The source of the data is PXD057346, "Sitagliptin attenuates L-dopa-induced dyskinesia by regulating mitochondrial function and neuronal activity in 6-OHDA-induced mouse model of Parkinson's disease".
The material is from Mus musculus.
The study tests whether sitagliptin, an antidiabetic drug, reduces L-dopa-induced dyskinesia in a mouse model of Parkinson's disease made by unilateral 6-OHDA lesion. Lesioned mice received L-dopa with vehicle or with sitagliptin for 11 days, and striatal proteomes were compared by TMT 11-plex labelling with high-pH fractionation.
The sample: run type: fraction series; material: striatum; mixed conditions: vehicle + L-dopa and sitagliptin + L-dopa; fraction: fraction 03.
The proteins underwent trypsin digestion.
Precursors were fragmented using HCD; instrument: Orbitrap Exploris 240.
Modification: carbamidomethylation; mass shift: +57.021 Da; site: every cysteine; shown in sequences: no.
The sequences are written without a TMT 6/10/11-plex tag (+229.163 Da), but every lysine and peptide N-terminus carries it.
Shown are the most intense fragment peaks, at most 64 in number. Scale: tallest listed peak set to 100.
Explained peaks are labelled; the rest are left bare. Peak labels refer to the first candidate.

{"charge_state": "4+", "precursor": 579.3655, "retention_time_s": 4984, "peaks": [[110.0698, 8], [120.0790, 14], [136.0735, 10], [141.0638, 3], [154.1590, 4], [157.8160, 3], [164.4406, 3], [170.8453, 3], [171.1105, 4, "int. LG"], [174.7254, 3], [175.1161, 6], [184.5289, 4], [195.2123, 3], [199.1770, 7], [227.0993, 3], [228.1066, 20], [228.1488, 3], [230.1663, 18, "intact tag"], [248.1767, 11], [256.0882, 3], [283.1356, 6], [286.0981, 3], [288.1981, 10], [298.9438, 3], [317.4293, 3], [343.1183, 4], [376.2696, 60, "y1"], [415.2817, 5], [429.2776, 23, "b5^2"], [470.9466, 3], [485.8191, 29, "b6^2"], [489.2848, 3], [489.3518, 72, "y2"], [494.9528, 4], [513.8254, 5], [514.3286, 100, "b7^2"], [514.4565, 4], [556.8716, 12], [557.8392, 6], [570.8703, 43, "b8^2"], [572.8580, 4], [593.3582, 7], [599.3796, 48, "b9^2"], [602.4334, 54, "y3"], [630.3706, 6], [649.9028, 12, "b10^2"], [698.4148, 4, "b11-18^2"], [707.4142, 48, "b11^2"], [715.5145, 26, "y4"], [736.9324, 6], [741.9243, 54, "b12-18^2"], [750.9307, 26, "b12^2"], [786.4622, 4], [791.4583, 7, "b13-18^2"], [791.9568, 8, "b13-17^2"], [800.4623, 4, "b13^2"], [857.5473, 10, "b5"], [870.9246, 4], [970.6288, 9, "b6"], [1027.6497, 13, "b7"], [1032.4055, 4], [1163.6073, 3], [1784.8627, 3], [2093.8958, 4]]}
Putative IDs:
- KGAAALGIGTDSVILIK | 0.99
Theoretical neutral mass: 2313.4604 Da; Precursor mass error: -11.9 ppm; Intensity explained: 74%; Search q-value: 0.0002; Stretches of unproven order: K1-A5